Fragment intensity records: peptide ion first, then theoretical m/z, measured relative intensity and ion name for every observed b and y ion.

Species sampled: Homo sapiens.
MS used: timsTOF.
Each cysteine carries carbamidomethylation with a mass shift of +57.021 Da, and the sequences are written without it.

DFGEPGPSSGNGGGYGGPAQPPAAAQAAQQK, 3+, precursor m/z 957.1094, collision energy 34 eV
263.103 91 b2
320.124 50 b3
449.167 44 b4
540.793 89 y11²⁺
545.304 38 y5
604.823 82 y12²⁺
688.868 67 y14²⁺
744.400 22 y7
745.889 95 y16²⁺
787.326 28 b8
815.437 28 y8
874.358 38 b9
886.474 47 y9
912.953 40 y20²⁺
983.527 41 y10
1045.422 100 b11
1080.580 42 y11
1102.444 16 b12
1211.081 65 y27²⁺

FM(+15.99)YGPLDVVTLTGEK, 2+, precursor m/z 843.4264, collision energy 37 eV
295.111 100 b2
333.177 71 y3
434.225 81 y4
458.174 41 b3
515.196 73 b4
547.309 61 y5
612.249 45 b5
648.356 64 y6
725.333 99 b6
747.425 49 y7
840.360 56 b7
846.493 27 y8
939.428 36 b8
961.520 59 y9
1038.496 34 b9
1139.544 46 b10
1171.657 79 y11
1228.678 95 y12
1252.628 25 b11
1353.676 44 b12
1391.742 74 y13

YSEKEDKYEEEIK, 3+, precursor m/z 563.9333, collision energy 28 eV
260.197 73 y2
405.698 80 y6²⁺
440.706 58 b7²⁺
518.282 59 y4
591.780 74 y9²⁺
637.283 30 b5
647.325 55 y5
651.280 60 b10²⁺
655.827 32 y10²⁺
715.802 81 b11²⁺
720.349 100 y11²⁺
763.865 91 y12²⁺
772.344 81 b12²⁺
810.388 65 y6
880.405 24 b7
938.483 7 y7
1053.510 56 y8
1182.552 36 y9

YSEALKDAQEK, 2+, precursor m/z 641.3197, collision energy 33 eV
380.145 64 b3
404.214 45 y3
451.182 76 b4
475.251 52 y4
718.373 100 y6
807.388 76 b7
831.457 57 y7
902.494 76 y8
1031.537 39 y9
1118.569 36 y10
1135.527 43 b10

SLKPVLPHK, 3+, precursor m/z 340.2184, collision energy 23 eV
284.172 66 y2
381.224 100 y3
426.271 49 b4
466.308 54 y8²⁺
494.309 69 y4
525.340 44 b5
593.377 63 y5
690.430 28 y6

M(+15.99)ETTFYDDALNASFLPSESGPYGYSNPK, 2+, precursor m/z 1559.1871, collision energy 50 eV
244.166 19 y2
358.208 57 y3
378.133 75 b3
445.241 100 y4
626.249 37 b5
665.325 33 y6
828.389 17 y7
904.339 19 b7
982.463 67 y9
1090.403 37 b9
1203.487 8 b10
1285.570 60 y12
1317.530 35 b11
1382.622 51 y13
1388.568 47 b12
1475.599 34 b13
1495.706 10 y14
1622.668 18 b14
1642.775 57 y15

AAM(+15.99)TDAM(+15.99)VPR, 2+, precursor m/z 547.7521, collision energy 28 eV
290.117 72 b3
518.276 50 y4
589.313 100 y5
704.340 71 y6
724.264 56 b7
805.387 74 y7
952.423 55 y8